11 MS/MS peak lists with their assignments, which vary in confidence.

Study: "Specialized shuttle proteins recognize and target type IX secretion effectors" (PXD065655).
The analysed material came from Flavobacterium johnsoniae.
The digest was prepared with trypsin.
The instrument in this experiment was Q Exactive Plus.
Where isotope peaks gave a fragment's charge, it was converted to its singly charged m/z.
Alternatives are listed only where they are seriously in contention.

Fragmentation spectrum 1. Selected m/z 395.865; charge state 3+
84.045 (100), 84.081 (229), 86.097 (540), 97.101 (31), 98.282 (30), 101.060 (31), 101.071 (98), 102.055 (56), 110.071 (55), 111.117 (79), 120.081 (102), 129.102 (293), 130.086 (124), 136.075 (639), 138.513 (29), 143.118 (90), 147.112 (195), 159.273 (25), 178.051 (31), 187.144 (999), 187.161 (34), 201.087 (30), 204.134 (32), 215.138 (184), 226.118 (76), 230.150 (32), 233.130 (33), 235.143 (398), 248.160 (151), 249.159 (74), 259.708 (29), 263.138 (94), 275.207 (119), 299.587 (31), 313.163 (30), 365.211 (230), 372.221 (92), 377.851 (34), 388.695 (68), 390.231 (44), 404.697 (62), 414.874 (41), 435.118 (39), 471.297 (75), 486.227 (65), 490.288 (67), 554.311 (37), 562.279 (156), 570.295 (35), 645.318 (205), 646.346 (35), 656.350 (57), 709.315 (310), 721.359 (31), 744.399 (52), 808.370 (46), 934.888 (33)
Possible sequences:
1) TLYVM[+15.9949]GDDKK | 99%
Protein: Flagellin biosynthesis protein FlgD (BKM63_19675, A0A1J7CKK8)
Fragment assignments: 84.081 K-NH3 immonium, 86.097 L/I immonium, 129.102 y1-H2O, 130.086 y1-NH3, 136.075 Y immonium, 147.112 y1, 187.144 a2, 215.138 b2, 235.143 internal YV-CO, 263.138 internal YV, 275.207 y2, 372.221 y3-H2O, 390.231 y3, 404.697 y7^2+, 435.118 internal M[+15.9949]GDD, 486.227 y8^2+, 562.279 y5, 645.318 y6-CH4SO, 709.315 y6

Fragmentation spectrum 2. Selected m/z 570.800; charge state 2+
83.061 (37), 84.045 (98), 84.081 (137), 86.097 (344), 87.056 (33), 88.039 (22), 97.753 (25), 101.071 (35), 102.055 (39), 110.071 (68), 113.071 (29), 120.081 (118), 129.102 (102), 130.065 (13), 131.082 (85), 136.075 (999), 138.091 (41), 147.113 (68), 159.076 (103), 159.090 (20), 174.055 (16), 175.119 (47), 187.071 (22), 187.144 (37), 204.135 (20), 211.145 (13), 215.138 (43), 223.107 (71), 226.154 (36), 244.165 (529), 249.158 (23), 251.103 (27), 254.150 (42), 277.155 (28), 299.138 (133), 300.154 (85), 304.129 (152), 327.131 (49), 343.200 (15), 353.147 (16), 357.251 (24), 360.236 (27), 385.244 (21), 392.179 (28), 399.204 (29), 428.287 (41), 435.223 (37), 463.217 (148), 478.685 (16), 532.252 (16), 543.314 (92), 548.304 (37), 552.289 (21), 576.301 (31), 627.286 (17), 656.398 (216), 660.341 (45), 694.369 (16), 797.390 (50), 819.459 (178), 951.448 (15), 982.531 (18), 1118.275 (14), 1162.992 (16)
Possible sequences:
1) ASYYIDAIPK | 99%
Fragment assignments: 84.081 K-NH3 immonium, 86.097 L/I immonium, 88.039 D immonium, 129.102 y1-H2O, 131.082 a2, 136.075 Y immonium, 147.113 y1, 159.076 b2, 187.071 internal DA, 211.145 internal IP, 223.107 internal SY-CO, 226.154 y2-H2O, 244.165 y2, 249.158 internal YI-CO, 251.103 internal SY, 277.155 internal YI, 299.138 internal YY-CO, 300.154 internal IDA, 304.129 b3-H2O, 327.131 internal YY, 357.251 y3, 392.179 internal YID, 428.287 y4, 463.217 internal YIDA, 543.314 y5, 656.398 y6, 819.459 y7, 982.531 y8

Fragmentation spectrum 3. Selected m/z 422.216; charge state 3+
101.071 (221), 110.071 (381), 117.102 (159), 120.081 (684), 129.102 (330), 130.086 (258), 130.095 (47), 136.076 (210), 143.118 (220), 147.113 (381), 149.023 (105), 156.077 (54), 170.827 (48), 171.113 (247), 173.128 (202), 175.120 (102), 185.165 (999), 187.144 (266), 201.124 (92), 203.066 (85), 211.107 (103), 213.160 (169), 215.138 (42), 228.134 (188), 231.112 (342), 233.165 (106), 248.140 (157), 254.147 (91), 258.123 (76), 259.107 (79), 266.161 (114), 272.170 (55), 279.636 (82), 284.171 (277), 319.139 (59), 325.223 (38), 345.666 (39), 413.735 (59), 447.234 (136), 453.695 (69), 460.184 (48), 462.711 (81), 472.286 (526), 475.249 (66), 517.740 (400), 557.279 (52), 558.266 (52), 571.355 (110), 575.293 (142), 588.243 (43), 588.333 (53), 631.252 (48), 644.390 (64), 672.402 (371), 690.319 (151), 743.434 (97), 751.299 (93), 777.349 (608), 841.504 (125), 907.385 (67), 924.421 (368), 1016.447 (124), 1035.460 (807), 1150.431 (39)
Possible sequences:
1) LVQFSDQYHK | 99%
Protein: Uncharacterized protein (SAMN05444388_102362, A0A1M5J2P9)
Fragment assignments: 101.071 Q immonium, 110.071 H immonium, 120.081 F immonium, 129.102 y1-H2O, 130.086 y1-NH3, 136.076 Y immonium, 147.113 y1, 185.165 a2, 203.066 internal SD, 213.160 b2, 228.134 internal VQ, 266.161 y2-H2O, 279.636 y4-NH3^2+, 284.171 y2, 345.666 y5^2+, 447.234 y3, 462.711 y7^2+, 517.740 y8-H2O^2+, 557.279 y4-H2O, 558.266 y4-NH3, 575.293 y4, 690.319 y5, 777.349 y6, 907.385 y7-NH3, 924.421 y7, 1035.460 y8-NH3

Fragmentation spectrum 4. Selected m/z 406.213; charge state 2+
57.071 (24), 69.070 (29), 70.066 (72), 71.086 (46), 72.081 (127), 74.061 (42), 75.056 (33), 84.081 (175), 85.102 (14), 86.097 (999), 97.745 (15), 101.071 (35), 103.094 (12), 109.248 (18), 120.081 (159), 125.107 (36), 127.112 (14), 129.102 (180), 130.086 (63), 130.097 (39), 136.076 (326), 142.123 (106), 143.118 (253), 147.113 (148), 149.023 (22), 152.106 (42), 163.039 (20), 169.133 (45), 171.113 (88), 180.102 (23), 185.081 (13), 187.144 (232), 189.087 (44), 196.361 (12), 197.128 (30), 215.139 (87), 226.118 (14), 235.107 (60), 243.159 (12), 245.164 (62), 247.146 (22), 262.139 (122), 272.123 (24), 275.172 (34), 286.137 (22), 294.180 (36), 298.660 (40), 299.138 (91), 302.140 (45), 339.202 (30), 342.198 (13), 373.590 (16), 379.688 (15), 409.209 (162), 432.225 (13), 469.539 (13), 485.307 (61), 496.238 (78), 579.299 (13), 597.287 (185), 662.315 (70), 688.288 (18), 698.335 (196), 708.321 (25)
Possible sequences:
1) LTTSFDK | 99%
Fragment assignments: 74.061 T immonium, 84.081 K-NH3 immonium, 86.097 L/I immonium, 120.081 F immonium, 129.102 y1-H2O, 130.086 y1-NH3, 147.113 y1, 187.144 a2, 189.087 internal TS, 197.128 b2-H2O, 215.139 b2, 235.107 internal SF, 262.139 y2, 409.209 y3, 496.238 y4, 597.287 y5, 698.335 y6

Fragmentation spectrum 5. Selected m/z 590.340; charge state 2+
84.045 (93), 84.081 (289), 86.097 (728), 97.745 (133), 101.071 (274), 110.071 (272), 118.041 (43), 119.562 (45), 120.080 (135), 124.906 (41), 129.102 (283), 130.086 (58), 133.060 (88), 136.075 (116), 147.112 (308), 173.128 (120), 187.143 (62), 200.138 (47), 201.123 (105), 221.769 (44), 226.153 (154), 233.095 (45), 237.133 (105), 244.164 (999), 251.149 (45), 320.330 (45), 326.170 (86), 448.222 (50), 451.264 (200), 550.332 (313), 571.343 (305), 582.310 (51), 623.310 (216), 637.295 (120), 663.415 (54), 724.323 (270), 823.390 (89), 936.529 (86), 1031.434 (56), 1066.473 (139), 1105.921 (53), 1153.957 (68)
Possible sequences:
1) SLIHVIGTDPK | 99%
Protein: prolyl oligopeptidase (SAMN05444388_102614, A0A1M5JMP6)
Fragment assignments: 84.081 K-NH3 immonium, 86.097 L/I immonium, 110.071 H immonium, 129.102 y1-H2O, 130.086 y1-NH3, 147.112 y1, 173.128 a2, 201.123 b2, 226.153 y2-H2O, 237.133 internal HV, 244.164 y2, 251.149 internal IH, 451.264 b4, 550.332 b5, 663.415 b6

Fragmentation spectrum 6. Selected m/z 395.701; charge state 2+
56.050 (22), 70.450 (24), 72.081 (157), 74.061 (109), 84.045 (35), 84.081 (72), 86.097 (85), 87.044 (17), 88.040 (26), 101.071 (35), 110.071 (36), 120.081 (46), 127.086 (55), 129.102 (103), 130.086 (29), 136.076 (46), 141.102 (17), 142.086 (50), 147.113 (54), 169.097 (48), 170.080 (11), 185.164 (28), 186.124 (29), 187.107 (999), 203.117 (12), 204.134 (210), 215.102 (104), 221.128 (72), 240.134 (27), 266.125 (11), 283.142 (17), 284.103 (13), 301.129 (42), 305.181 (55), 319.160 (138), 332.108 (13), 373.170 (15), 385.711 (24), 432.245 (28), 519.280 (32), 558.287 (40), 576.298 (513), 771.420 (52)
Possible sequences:
1) DVGSIDGK | 99%
Fragment assignments: 72.081 V immonium, 84.081 K-NH3 immonium, 86.097 L/I immonium, 88.040 a1, 129.102 y1-H2O, 130.086 y1-NH3, 147.113 y1, 186.124 y2-H2O, 187.107 a2, 204.134 y2, 215.102 b2, 319.160 y3, 373.170 internal GSID, 432.245 y4, 519.280 y5, 558.287 y6-H2O, 576.298 y6

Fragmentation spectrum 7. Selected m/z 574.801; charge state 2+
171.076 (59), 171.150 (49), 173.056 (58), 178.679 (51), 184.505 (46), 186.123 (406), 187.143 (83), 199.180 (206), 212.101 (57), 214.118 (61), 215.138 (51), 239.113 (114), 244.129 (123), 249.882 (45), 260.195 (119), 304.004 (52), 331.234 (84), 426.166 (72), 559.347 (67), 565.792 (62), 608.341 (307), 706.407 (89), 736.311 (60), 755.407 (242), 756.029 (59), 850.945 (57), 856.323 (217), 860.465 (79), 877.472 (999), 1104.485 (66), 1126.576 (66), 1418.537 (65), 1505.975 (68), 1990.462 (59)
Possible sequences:
1) DGVGNFDIALK | 99%
Fragment assignments: 173.056 b2, 214.118 internal GVG, 244.129 a3, 260.195 y2, 331.234 y3, 426.166 b5-NH3, 559.347 y5, 565.792 prec-H2O^2+, 706.407 y6, 860.465 y8-NH3, 877.472 y8

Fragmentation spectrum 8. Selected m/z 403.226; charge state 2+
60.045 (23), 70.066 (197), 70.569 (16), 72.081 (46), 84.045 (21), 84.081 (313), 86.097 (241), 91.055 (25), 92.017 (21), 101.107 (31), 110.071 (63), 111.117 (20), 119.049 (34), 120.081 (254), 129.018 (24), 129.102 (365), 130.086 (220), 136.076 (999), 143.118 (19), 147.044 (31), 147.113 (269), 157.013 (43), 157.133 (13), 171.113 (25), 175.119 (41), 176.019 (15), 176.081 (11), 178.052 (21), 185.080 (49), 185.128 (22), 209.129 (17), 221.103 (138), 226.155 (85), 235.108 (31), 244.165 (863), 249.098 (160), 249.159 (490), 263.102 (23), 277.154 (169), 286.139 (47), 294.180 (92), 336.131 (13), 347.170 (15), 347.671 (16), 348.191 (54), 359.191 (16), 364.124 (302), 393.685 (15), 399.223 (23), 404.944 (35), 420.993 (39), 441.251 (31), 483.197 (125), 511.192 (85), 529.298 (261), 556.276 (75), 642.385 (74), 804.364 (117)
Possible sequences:
1) YLAVDPK | 99%
Protein: TLP18.3, Psb32 and MOLO-1 founding protein of phosphatase (SAMN05444388_102212, A0A1M5IRN7)
Fragment assignments: 70.066 P immonium, 72.081 V immonium, 84.081 K-NH3 immonium, 86.097 L/I immonium, 101.107 K immonium, 129.102 y1-H2O, 130.086 y1-NH3, 136.076 Y immonium, 143.118 internal AV-CO, 147.113 y1, 157.133 internal LA-CO, 171.113 internal AV, 185.128 internal LA, 226.155 y2-H2O, 244.165 y2, 249.159 a2, 277.154 b2, 286.139 internal AVD, 348.191 b3, 359.191 y3, 399.223 internal LAVD, 529.298 y5, 642.385 y6

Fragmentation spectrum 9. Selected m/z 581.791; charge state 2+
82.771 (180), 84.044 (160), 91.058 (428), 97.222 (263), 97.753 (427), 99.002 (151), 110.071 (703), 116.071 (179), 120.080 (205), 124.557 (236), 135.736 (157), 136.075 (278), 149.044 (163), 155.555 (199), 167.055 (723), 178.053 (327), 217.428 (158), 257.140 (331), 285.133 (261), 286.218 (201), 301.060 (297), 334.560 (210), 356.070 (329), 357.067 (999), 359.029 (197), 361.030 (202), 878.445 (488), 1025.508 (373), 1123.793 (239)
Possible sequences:
1) HFAAYGAGVGGR | 60%
2) something else | 40%
Fragment assignments: 110.071 H immonium, 120.080 F immonium, 136.075 Y immonium, 257.140 a2, 285.133 b2, 878.445 y10, 1025.508 y11

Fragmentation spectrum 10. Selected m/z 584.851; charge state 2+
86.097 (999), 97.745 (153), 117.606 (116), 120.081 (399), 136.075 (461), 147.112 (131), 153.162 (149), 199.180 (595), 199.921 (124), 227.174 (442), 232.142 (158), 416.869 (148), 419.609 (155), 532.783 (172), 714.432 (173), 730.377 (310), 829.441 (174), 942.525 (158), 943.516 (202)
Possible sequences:
1) IIIVSGTGPSPK | 90%
Protein: non-reducing end alpha-L-arabinofuranosidase (Fjoh_3113, A5FF88)
Fragment assignments: 86.097 L/I immonium, 147.112 y1, 199.180 a2, 227.174 b2, 730.377 y8, 829.441 y9, 942.525 y10

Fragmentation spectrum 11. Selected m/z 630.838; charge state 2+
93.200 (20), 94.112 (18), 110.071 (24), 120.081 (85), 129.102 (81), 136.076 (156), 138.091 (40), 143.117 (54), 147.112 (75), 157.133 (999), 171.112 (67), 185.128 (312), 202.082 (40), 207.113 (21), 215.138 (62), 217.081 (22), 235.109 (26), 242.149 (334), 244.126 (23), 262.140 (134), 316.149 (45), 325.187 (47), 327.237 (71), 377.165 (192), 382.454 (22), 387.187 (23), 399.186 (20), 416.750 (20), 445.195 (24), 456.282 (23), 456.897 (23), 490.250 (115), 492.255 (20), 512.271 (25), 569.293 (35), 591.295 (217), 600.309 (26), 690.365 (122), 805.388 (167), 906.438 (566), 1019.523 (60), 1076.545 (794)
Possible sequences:
1) AIGLTDVTIDDK | 99%
Protein: Peptidase T (pepT, A0A1M5PV13)
Fragment assignments: 129.102 y1-H2O, 143.117 internal IG-CO, 147.112 y1, 157.133 a2, 171.112 internal IG, 185.128 b2, 215.138 internal LT, 217.081 internal TD, 242.149 b3, 244.126 y2-H2O, 262.140 y2, 316.149 internal TDV, 377.165 y3, 387.187 internal GLTD, 456.282 b5, 490.250 y4, 591.295 y5, 690.365 y6, 805.388 y7, 906.438 y8, 1019.523 y9, 1076.545 y10